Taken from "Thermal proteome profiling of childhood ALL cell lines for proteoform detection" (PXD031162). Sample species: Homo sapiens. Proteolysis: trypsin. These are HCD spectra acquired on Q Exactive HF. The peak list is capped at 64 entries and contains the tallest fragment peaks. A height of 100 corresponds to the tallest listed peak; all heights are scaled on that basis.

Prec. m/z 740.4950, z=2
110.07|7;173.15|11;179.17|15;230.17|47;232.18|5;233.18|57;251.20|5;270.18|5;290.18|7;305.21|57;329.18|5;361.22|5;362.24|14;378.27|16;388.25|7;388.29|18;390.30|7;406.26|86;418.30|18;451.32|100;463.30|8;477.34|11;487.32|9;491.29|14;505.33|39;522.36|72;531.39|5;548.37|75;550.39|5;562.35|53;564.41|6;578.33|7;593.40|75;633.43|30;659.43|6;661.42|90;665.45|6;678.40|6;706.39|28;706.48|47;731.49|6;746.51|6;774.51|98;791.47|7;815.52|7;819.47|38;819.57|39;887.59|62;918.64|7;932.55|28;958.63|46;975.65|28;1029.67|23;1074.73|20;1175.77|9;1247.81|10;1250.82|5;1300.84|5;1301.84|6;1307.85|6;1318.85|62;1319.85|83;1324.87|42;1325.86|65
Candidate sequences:
- [TMTpro]-TVGVLLAAK[TMTpro]: 0.99
Formula: C56[13C]14H124N12[15N]4O17
Theoretical neutral mass: 1478.9681 Da
Precursor error: +4.9 ppm
Share of listed intensity explained: 57%
Bond coverage: 8 of 8
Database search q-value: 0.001
Protein match: Protein transport protein Sec31A (SEC31A, O94979)
Taxon: Homo sapiens
Identified fragments: 451.32 y1 | 774.51 b5 | 661.42 b4 | 406.26 b1 | 593.40 y3 | 522.36 y2 | 887.59 b6 | 305.21 whole tag | 562.35 b3 | 706.48 y4 | 958.63 b7 | 505.33 b2 | 819.57 y5 | 633.43 a4 | 975.65 y7 | 1029.67 b8 | 1074.73 y8 | 378.27 a1 | 477.34 a2 | 487.32 b2-H2O | 918.64 y6 | 746.51 a5 | 731.49 prec-H2O++ | 270.18 int GVL